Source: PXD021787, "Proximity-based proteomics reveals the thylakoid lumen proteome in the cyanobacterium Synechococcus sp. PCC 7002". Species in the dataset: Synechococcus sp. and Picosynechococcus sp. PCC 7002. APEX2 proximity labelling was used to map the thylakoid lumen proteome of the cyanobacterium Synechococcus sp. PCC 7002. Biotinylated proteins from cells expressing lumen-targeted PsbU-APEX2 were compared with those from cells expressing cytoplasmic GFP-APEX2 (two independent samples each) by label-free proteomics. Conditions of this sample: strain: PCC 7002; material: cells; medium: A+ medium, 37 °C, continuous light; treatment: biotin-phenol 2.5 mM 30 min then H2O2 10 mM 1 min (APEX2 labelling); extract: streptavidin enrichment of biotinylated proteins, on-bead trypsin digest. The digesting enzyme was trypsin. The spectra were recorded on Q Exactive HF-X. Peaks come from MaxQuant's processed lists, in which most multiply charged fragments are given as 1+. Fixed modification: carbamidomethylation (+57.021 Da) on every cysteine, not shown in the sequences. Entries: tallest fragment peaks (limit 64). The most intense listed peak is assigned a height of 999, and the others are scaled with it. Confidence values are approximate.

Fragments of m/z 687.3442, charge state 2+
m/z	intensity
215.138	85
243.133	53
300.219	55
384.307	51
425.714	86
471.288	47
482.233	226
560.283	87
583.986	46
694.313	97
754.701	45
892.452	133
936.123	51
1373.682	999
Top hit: [-17.0265]-QVVVDRPDYSGR, 90%
Elemental formula: C59H92N18O20
Share of listed intensity explained: 75%
Backbone bonds with an ion: 3 of 11
Annotated peaks:
425.714 → y7++
482.233 → y4
694.313 → y6
892.452 → b8
1373.682 → prec